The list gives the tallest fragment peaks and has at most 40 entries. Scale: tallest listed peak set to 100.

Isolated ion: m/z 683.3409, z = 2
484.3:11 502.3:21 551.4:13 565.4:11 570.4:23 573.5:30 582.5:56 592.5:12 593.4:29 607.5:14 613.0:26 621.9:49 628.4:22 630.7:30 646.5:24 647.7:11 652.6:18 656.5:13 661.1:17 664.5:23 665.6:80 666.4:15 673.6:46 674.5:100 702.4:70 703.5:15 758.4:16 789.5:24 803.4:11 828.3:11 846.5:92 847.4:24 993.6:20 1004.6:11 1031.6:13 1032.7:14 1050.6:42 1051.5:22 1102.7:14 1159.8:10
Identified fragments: 674.5 -> precursor-H2O++, 846.5 -> y9+, 702.4 -> y7+, 582.5 -> y12++, 1050.6 -> y11+, 847.4 -> y9+ iso1, 789.5 -> y8+, 664.5 -> b7+, 1051.5 -> y11+ iso1, 502.3 -> b5-H2O+, 993.6 -> y10+, 703.5 -> y7+ iso1, 1102.7 -> b11+, 1031.6 -> b10+
Candidates, best first: {"TTIGFGSPNRAGTS": "almost certain, 99%"}
Calculated mass: 1364.6684 Da; Intensity explained: 49%; Bonds covered: 8 of 13; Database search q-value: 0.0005; Termini: one end was not made by the enzyme; Order not fixed by the main ion series: P8-R10, G12-S14

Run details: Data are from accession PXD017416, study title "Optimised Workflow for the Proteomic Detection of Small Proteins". The analysed material came from Bacillus subtilis subsp. subtilis str. 168. Sample details: strain: 168 trp+; material: cells (intracellular proteins); extract: Lys-C digest; method: LTQ Orbitrap Elite, CID. Fragmentation | CID. Expect fragment mass errors of up to 0.5 m/z.